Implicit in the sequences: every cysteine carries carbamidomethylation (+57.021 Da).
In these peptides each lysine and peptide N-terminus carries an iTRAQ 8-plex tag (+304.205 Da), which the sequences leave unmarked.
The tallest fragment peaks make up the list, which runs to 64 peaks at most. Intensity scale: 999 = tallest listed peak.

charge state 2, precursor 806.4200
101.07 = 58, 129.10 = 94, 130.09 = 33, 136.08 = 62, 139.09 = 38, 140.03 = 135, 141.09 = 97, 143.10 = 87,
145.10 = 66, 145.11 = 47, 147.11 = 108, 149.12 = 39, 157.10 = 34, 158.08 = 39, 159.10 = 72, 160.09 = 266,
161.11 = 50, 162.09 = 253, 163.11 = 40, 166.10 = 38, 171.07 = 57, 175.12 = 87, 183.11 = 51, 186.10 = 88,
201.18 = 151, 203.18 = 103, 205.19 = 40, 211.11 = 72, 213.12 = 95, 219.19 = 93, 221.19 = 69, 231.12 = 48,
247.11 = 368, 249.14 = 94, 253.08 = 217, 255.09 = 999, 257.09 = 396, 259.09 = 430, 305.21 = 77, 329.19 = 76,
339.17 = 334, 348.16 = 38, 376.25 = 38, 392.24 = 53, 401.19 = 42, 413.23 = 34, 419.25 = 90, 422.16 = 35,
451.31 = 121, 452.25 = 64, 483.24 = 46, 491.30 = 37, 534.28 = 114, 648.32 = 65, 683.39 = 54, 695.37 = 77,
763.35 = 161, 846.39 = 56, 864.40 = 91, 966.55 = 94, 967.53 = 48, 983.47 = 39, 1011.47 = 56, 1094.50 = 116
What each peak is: 247.11 = y(2); 348.16 = y(3); 392.24 = b(1); 695.37 = b(4)
Best match: SVGM[Oxidation]IAGGTGITPM
Confidence: very weak, 30%
Precursor neutral mass: 1610.825 Da

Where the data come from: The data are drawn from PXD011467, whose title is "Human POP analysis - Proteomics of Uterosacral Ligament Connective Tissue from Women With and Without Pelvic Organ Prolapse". Material from Homo sapiens was analysed. Sample details: material: uterosacral ligament connective tissue. Protein cleavage by trypsin. The spectra were recorded on Q Exactive.